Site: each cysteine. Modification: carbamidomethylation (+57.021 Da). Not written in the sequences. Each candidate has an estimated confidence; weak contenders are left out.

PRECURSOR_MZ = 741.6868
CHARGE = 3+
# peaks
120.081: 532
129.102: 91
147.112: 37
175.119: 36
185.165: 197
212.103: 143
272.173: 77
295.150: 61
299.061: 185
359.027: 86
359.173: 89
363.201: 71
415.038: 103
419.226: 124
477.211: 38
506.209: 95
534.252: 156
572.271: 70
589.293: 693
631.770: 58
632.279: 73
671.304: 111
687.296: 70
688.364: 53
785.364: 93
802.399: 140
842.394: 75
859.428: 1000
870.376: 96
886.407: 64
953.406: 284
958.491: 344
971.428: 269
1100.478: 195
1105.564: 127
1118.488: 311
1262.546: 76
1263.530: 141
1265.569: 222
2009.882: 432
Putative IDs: {"GFHGDLNETFFVGNVPESTR": "firm"}
Modified residues: none; Formula: C99H143N27O32; Error: -0.3 ppm; Matched intensity: 65%; Observed mass: 2222.039 Da
Peak annotations: y8 859.428, y5 589.293, imm F 120.081, y9 958.491, b10 1118.488, b9-18 953.406, b9 971.428, b11 1265.569, b10-18 1100.478, y7 802.399, y10 1105.564, b8 870.376, y8-17 842.394, y3 363.201, y5-17 572.271, y5^2 295.150, y6 688.364, b9-18^2 477.211, y1 175.119

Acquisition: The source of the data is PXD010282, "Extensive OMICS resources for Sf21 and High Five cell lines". The study's record names Spodoptera frugiperda and Trichoplusia ni. Sample conditions: strain: High Five; material: cells; extract: tryptic peptides, high pH reversed-phase prefractionated; method: MaxQuant Andromeda peak list, HCD FTMS. Protein cleavage by trypsin. Charge deconvolution was applied to those fragments whose charge was readable.